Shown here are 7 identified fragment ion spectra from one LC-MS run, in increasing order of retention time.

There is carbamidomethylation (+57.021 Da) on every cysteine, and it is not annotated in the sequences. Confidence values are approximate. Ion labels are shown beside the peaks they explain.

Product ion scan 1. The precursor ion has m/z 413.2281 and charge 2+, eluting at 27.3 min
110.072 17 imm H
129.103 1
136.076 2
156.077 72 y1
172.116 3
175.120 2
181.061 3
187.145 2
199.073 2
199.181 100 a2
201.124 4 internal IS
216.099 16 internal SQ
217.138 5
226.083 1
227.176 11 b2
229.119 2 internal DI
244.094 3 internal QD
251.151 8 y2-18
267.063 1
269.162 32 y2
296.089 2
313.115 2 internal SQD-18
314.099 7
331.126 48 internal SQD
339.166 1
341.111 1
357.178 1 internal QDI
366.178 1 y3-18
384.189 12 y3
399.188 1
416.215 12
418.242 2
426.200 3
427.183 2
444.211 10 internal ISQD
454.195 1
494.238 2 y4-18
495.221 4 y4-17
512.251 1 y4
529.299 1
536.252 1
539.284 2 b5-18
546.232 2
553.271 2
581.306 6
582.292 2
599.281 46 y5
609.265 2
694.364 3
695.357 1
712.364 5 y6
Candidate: LISQDIH [high]
Mods: none
Precursor neutral mass: 824.442 Da
Order not shown by the fragments: none

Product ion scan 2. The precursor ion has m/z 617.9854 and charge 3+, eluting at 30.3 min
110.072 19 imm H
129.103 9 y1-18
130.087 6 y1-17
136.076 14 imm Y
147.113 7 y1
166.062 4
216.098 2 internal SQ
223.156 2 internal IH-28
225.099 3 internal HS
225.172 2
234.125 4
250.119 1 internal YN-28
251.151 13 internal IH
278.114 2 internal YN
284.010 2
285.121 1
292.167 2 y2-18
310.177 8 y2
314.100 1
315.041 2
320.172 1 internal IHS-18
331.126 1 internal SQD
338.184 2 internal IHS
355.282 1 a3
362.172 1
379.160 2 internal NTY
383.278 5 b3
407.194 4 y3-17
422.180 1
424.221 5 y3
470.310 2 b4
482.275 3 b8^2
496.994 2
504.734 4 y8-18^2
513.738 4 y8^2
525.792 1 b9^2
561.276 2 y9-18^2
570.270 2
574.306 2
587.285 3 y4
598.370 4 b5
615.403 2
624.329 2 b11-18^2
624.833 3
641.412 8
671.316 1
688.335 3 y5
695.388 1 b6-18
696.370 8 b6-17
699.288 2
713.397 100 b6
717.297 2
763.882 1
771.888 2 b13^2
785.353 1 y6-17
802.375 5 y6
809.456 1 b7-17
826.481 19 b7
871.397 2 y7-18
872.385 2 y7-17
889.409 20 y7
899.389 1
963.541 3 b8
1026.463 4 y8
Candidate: RLISQDIHSNTYNYK [high]
Mods: none
From protein: 60S ribosomal export protein NMD3 (NMD3, Q96D46)
Precursor neutral mass: 1850.934 Da
Order not shown by the fragments: R1-I3

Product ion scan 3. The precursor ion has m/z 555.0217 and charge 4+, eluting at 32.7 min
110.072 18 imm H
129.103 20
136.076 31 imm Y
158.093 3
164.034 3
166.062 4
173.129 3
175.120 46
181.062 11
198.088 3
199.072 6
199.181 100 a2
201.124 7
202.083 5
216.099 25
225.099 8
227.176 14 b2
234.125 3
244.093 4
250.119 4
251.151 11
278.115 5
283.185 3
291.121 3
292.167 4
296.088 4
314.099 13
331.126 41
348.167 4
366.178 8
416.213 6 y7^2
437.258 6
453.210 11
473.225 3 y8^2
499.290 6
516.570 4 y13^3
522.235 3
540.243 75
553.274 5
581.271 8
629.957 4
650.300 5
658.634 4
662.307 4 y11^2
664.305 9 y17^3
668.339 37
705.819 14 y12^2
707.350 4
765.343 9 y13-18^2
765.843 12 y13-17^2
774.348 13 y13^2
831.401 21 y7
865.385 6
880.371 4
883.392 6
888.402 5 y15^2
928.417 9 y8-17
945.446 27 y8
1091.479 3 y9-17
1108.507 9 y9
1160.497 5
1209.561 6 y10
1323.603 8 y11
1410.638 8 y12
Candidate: LISQDIHSNTYNYKSTFSV [fairly high]
Mods: none
From protein: 60S ribosomal export protein NMD3 (NMD3, Q96D46)
Precursor neutral mass: 2216.058 Da
Order not shown by the fragments: S3-Q4, D5-I6, Y13-V19

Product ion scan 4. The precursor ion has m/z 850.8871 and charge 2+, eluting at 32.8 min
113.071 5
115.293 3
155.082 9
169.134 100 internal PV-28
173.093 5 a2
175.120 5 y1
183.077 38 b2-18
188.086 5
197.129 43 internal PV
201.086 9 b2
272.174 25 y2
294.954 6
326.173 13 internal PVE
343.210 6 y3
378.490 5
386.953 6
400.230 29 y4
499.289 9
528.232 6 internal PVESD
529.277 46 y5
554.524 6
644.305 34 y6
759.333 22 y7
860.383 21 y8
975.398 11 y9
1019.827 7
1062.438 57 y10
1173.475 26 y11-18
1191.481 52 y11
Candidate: (+42.01)-SAIPVESDTDDEGAPR [high]
Mods: acetylation on the N-terminus
From protein: 60S ribosomal export protein NMD3 (NMD3, Q96D46)
Precursor neutral mass: 1699.760 Da
Order not shown by the fragments: S1-A2, I3-V5

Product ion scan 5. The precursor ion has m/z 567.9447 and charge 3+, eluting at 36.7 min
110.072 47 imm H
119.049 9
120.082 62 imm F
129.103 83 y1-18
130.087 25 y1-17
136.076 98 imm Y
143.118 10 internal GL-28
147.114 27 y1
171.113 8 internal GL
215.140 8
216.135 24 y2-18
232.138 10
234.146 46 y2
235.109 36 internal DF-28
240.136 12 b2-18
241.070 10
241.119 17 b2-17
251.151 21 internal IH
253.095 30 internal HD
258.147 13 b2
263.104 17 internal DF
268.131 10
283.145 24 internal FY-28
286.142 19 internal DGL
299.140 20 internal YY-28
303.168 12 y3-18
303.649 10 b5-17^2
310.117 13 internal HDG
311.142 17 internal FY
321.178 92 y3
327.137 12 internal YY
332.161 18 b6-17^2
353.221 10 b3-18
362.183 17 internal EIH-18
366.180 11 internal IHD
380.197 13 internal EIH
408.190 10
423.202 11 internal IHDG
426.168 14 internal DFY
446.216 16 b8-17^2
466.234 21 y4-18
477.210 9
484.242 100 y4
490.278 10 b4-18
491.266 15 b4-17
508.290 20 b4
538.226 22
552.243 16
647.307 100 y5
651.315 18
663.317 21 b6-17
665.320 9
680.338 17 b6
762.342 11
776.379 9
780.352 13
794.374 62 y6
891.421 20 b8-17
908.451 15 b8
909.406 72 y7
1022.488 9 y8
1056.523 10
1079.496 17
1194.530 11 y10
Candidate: KEIHDGLDFYYSSK [high]
Mods: none
From protein: 60S ribosomal export protein NMD3 (NMD3, Q96D46)
Precursor neutral mass: 1700.812 Da
Order not shown by the fragments: K1-E2, I3-H4, D5-G6

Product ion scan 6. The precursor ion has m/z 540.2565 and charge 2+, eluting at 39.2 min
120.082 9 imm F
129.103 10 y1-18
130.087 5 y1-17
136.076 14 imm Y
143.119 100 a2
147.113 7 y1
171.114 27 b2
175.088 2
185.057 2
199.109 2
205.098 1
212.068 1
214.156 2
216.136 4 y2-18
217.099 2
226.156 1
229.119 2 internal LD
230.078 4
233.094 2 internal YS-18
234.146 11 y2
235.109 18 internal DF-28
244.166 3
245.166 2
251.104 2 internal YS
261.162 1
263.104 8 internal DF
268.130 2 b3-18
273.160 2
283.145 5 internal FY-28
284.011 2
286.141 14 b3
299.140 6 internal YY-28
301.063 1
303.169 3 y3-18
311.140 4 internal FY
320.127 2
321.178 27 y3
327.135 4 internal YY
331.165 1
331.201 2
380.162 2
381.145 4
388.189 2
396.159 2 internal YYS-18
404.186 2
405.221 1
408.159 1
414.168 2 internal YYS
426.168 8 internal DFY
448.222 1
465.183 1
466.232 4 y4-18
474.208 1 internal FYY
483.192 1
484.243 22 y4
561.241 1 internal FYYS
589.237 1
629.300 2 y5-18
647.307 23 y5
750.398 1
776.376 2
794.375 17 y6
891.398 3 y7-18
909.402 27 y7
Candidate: GLDFYYSSK [high]
Mods: none
From protein: 60S ribosomal export protein NMD3 (NMD3, Q96D46)
Precursor neutral mass: 1078.498 Da
Order not shown by the fragments: G1-L2

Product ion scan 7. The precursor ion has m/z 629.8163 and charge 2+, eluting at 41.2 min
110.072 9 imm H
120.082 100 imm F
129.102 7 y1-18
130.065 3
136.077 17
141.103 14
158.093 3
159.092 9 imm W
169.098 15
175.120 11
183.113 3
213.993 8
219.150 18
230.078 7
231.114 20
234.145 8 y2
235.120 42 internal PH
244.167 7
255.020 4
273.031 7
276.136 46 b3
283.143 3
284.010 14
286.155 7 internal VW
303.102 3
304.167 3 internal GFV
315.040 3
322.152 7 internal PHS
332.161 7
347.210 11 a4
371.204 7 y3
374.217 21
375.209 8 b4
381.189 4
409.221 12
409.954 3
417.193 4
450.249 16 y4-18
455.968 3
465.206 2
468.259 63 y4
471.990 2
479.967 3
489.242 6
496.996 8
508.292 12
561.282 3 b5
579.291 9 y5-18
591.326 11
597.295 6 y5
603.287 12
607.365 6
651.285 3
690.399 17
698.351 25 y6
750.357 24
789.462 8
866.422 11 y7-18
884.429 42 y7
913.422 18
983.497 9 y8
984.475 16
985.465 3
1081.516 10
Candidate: AGFVWTEPHSK [high]
Mods: none
From protein: 60S ribosomal export protein NMD3 (NMD3, Q96D46)
Precursor neutral mass: 1257.618 Da
Order not shown by the fragments: A1-F3, S10-K11

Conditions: Source organism: Homo sapiens. Note that fragmentation was by HCD.